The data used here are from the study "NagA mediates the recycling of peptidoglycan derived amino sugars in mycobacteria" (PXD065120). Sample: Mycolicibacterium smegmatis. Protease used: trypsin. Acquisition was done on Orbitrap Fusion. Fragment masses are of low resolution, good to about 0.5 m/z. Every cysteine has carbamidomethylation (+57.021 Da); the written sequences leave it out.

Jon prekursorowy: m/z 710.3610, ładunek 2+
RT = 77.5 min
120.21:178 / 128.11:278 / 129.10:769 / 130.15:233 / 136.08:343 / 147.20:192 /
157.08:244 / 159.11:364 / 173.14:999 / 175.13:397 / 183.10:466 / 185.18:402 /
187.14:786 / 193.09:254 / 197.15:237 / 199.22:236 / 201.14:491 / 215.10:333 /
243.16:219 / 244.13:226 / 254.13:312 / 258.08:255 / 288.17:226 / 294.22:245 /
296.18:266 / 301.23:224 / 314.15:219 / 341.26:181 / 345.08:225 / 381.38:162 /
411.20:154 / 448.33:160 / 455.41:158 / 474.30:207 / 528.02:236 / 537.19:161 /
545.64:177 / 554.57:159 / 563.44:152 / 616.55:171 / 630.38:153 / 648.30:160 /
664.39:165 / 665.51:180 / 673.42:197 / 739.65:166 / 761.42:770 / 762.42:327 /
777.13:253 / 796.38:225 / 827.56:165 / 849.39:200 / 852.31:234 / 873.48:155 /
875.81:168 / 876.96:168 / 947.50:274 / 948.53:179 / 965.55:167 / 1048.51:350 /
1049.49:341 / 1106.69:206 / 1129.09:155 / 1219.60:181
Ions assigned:
157.08 y1-H2O
173.14 a2
175.13 y1
183.10 b2-H2O
201.14 b2
296.18 b3-H2O
314.15 b3
345.08 y3
474.30 y4
777.13 y7
873.48 y8-NH3
1106.69 y10
1219.60 y11
Assignment: TVLSELGDMEVAR - probable, 90%
Monoisotopic mass: 1418.7075 Da
Precursor mass error: -0.1 ppm
Backbone bonds with an ion: 6 of 12
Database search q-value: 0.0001
Organism: Mycolicibacterium smegmatis